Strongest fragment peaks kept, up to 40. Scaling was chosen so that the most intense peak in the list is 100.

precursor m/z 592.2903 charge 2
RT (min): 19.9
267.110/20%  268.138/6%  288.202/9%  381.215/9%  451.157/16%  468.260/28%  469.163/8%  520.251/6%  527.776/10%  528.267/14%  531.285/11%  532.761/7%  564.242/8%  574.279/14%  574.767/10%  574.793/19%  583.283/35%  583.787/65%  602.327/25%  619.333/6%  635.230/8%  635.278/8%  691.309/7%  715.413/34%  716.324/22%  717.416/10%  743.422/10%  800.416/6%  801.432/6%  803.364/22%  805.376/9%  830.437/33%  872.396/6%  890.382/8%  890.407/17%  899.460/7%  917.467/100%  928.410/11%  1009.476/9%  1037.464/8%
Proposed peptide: EHSDLANELR
Certainty: confident, 99%
Modifications: none | Theoretical neutral mass: 1182.5629 Da | Mass error: +2.6 ppm | Share of listed intensity explained: 60% | Bond coverage: 8 of 9 | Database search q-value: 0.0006 | Neutral mass: 1182.566 Da
Identified fragments:
267.110  b2
288.202  y2
451.157  b4-H2O
469.163  b4
527.776  y9^2+
531.285  y4
564.242  b5-H2O
583.283  p-H2O^2+
583.787  p-NH3^2+
602.327  y5
635.278  b6-H2O
715.413  y6
830.437  y7
899.460  y8-H2O
917.467  y8
1009.476  b9

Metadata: The sample was sourced from Adineta vaga. Sample details: material: whole animal soluble protein extract. Cleavage enzyme: trypsin. Acquisition instrument: timsTOF Pro.